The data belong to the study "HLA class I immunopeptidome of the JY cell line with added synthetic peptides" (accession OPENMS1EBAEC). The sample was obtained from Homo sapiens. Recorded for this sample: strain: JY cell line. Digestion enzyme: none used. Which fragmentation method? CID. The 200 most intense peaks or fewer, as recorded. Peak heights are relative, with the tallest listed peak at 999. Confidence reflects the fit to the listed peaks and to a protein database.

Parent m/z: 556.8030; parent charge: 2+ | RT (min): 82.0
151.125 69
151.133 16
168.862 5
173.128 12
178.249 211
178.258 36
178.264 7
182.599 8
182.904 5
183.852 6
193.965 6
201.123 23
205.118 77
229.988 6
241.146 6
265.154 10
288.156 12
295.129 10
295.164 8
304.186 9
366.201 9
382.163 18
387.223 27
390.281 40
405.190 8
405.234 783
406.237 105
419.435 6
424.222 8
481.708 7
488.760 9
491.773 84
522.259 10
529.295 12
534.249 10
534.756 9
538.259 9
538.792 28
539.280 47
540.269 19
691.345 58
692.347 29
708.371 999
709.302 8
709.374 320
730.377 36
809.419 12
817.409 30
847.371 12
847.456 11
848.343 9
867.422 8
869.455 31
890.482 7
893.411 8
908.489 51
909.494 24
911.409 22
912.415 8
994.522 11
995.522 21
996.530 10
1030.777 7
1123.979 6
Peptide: YIFNGLTVSV [strong, 90%]
Mods: none
Chemical formula: C53H81N11O15
Monoisotopic mass: 1111.5914 Da
Precursor mass error: +0.1 ppm
Matched intensity: 73%
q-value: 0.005
Source protein: Coatomer subunit gamma-2 (COPG2, Q9UBF2)
Position in protein: 546-555
Species: Homo sapiens
Observed mass: 1111.591 Da
Order taken from the database: Y1-F3, N4-L6
Peak annotations: 173.128 is int TV-CO; 201.123 is int TV; 205.118 is y2+; 288.156 is int TVS; 304.186 is y3+; 387.223 is y4-H2O+; 405.234 is y4+; 406.237 is y4+ isotope; 424.222 is b3+; 691.345 is b6-NH3+; 692.347 is b6-NH3+ isotope; 708.371 is b6+; 709.374 is b6+ isotope; 809.419 is b7+; 890.482 is b8-H2O+; 908.489 is b8+; 909.494 is b8+ isotope; 995.522 is b9+; 996.530 is b9+ isotope